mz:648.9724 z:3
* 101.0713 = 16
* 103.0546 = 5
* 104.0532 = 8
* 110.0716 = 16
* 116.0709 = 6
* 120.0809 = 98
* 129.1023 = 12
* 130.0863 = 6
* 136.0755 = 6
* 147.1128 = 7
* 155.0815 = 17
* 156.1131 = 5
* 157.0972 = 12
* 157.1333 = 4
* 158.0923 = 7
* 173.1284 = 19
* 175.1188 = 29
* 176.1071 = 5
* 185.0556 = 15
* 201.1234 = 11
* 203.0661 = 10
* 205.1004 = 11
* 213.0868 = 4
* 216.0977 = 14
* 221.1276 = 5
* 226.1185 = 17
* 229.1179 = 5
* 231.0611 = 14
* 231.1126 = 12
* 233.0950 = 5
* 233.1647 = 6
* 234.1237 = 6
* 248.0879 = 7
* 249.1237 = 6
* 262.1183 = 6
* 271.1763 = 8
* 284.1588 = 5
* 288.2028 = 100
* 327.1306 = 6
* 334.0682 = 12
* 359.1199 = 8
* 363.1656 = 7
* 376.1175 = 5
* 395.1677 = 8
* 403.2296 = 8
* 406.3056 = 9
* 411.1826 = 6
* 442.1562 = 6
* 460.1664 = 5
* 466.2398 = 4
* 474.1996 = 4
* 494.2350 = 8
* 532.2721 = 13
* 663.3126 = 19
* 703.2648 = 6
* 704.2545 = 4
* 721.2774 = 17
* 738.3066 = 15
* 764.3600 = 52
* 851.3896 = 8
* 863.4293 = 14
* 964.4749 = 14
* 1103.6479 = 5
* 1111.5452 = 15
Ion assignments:
- 101.0713: immonium Q
- 104.0532: immonium M
- 120.0809: immonium F
- 158.0923: y1-NH3
- 173.1284: int. TV-CO
- 175.1188: y1
- 201.1234: int. TV
- 203.0661: a2
- 205.1004: int. TM-CO
- 216.0977: int. TN
- 221.1276: int. FT-CO
- 229.1179: int. DL
- 231.0611: b2
- 231.1126: int. FT-H2O
- 233.0950: int. TM
- 234.1237: int. NF-CO
- 249.1237: int. FT
- 262.1183: int. NF
- 271.1763: y2-NH3
- 288.2028: y2
- 359.1199: b3
- 363.1656: int. TNF
- 376.1175: int. MED
- 403.2296: y3
- 442.1562: b4-H2O
- 460.1664: b4
- 532.2721: y4
- 663.3126: y5
- 703.2648: b6-H2O
- 704.2545: b6-NH3
- 721.2774: b6
- 764.3600: y6
- 863.4293: y7
- 964.4749: y8
- 1111.5452: y9
Suggested sequence: DDQTNFIFTVTMEDLR
ID confidence: 99%
Elemental formula: C84H129N21O30S | Theoretical neutral mass: 1943.8935 Da | Protein's organism: Rattus norvegicus | Precursor neutral mass: 1943.895 Da | Stretches of unproven order: N5-F6

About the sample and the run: Sample origin: Rattus norvegicus. The study defines the protein composition of scent marks deposited by female rats and compares it with voided urine and clitoral gland extracts to identify the tissue origin of scent proteins. Samples come from Brown Norway and Wistar Han laboratory females and from wild-caught females, and were analysed by label-free quantitative proteomics. Proteins were subjected to digestion with trypsin.